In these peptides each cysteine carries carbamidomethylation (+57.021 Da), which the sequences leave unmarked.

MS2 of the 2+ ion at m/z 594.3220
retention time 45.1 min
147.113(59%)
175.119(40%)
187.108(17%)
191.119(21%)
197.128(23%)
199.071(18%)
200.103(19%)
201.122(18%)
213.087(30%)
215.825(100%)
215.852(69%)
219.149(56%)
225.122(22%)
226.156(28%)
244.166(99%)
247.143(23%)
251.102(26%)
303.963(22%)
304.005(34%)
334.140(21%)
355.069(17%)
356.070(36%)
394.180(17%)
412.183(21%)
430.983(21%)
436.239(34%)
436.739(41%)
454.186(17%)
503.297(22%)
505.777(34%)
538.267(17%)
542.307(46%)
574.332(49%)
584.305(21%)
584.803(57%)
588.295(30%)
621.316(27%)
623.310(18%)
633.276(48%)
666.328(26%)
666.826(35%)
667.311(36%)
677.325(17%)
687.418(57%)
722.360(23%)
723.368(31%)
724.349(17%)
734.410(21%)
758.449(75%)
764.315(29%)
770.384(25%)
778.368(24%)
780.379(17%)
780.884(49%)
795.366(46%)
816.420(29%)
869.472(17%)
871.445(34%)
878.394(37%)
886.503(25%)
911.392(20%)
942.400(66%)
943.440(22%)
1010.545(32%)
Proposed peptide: ETAQALAQLSR
Certainty: 99%
Molecular formula: C49H86N16O18 | Theoretical neutral mass: 1186.6306 Da | Precursor error: -1.0 ppm | Cleavages seen: 6 of 10 | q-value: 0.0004 | Protein's organism: Bos taurus
Matched peaks: 175.119 y1, 503.297 y4, 574.332 y5, 687.418 y6, 758.449 y7, 886.503 y8, 869.472 y8-NH3, 213.087 b2-H2O, 412.183 b4-H2O

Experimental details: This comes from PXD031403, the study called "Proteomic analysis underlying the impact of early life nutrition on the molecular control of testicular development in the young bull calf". The sample was sourced from Bos taurus. Sample details: material: testes parenchyma. The proteins had been digested by trypsin. The instrument was Q Exactive, and the fragmentation method was HCD.